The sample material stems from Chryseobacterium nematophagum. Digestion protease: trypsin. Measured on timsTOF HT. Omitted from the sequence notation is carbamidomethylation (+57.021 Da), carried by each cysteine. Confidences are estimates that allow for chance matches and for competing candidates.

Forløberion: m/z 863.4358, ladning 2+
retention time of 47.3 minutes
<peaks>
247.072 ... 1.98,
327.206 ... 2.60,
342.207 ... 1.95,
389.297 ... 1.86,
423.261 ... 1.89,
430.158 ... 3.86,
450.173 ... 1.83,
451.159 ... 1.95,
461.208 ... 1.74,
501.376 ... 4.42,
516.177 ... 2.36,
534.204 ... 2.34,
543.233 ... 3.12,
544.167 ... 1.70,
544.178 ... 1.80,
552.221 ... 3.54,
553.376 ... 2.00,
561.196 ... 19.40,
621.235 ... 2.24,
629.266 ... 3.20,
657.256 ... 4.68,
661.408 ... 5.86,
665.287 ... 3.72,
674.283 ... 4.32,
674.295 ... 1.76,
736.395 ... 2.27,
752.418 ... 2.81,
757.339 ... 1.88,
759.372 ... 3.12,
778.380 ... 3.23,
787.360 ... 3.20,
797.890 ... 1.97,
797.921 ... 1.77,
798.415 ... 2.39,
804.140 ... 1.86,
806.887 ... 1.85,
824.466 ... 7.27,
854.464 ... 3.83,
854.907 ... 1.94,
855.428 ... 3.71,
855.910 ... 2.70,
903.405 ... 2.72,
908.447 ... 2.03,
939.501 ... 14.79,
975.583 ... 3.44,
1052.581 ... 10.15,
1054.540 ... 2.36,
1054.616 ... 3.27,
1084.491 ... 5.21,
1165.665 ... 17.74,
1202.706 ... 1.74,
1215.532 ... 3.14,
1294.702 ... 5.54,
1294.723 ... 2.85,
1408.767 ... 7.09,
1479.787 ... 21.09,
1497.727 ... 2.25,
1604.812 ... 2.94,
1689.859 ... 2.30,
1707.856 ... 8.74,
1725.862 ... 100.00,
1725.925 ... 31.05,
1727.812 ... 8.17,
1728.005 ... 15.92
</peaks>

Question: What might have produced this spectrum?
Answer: MDANEILDYCLLKK
P(correct): 0.99

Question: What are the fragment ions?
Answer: 247.07 -> b2, 430.16 -> internal-DANE, 501.38 -> y4, 544.17 -> b5-17, 561.20 -> b5, 657.26 -> b6-17, 661.41 -> y5, 674.28 -> b6, 759.37 -> a7, 787.36 -> b7, 797.92 -> y13^2, 824.47 -> y6, 854.91 -> parent-17^2, 939.50 -> y7, 1052.58 -> y8, 1165.67 -> y9, 1294.70 -> y10, 1408.77 -> y11, 1479.79 -> y12, 1725.86 -> parent

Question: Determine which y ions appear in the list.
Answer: y4, y5, y6, y7, y8, y9, y10, y11, y12 and y13.